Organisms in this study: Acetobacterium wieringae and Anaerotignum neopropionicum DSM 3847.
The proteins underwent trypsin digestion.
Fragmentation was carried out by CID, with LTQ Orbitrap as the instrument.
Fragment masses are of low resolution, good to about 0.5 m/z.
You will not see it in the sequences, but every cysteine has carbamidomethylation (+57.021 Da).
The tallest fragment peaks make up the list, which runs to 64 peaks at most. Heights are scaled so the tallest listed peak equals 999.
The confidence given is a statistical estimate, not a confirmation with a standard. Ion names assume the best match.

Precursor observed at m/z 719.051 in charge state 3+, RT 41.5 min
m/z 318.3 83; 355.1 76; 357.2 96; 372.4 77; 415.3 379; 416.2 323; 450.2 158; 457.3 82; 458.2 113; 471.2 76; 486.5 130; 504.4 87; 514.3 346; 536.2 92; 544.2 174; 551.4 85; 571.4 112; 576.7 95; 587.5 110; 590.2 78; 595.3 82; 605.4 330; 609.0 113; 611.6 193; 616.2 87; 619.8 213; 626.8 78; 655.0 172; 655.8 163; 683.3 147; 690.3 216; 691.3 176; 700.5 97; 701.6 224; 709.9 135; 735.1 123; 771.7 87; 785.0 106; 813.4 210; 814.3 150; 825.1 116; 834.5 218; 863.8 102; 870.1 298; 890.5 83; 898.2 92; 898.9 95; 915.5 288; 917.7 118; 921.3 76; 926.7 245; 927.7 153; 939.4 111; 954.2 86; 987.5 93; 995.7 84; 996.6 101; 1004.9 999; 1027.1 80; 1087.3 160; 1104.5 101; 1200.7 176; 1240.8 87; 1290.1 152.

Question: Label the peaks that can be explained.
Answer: 915.5 y9 | 458.2 y9^2 | 771.7 y15^2 | 357.2 b3 +RAE | 372.4 b7^2 | 571.4 b11^2 | 1240.8 b12 +V | 785.0 b15^2 +QEA | 834.5 b16^2 +V | 870.1 b17^2 +A | 1004.9 b20^2 +NGV | 471.2 y5-NH3

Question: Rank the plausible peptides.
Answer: RAEGEAEAIITVQEAVANGVK (prob. 99%)

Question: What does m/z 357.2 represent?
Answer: The peak at m/z 357.2 is the ion b3, which here means the first 3 residues (RAE), charge 1+.